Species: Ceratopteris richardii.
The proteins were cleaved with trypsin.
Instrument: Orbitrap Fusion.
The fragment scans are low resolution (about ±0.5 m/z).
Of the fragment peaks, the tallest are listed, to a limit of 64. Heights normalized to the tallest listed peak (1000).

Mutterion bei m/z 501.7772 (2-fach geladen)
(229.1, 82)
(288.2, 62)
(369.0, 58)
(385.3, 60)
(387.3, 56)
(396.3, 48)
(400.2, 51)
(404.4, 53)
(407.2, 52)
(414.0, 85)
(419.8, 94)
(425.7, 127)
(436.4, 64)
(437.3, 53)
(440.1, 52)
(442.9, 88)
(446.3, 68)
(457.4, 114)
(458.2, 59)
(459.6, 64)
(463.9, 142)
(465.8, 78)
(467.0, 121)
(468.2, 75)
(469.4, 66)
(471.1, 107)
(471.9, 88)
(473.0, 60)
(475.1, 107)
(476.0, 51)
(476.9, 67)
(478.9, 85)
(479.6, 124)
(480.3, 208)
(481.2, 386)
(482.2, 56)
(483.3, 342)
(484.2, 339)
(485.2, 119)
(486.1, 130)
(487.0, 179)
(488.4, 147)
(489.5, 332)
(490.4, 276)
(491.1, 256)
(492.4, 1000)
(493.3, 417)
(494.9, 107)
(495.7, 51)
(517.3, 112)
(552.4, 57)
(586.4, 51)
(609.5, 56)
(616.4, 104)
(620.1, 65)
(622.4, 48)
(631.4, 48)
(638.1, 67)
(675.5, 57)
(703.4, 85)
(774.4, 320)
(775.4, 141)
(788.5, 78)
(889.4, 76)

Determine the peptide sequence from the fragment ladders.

In neutral form, the 2+ precursor at m/z 501.7772 has a mass of 1001.540 Da.

y series, C-terminal end first, starting from the mass of water plus a proton (19.018):
y ion 446.3: +427.3 = a stretch that the mass alone does not identify
y ion 517.3: +71.0 = A
y ion 616.4: +99.1 = V
y ion 703.4: +87.0 = S
y ion 774.4: +71.0 = A
y ion 889.4: +115.0 = D
From the last y ion to the intact peptide (MH+): 113.1 = L/I

The b-ion series, read from the N-terminus, with a start of 1.007 (one proton):
b2 229.1: +228.1 = a gap, perhaps D + L/I, or E + V, or M + P, or N + N
b4 387.3: +158.2 = a gap, perhaps A + S, or G + T
b5 486.1: +98.8 = V

What the steps support is LDASVA[427.3 Da]; they leave the rest open. L is written for L/I.

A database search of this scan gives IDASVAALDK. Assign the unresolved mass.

- ALDK: calculated 427.243, observed 427.3
Its calculated mass is 1001.539 Da, and the precursor gives 1001.540.

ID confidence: very high, 99%
Assigned peaks: 446.3 y4, 517.3 y5, 616.4 y6, 703.4 y7, 774.4 y8, 889.4 y9, 229.1 b2, 387.3 b4, 486.1 b5, 492.4 parent-H2O(2+), 775.4 y8 M+1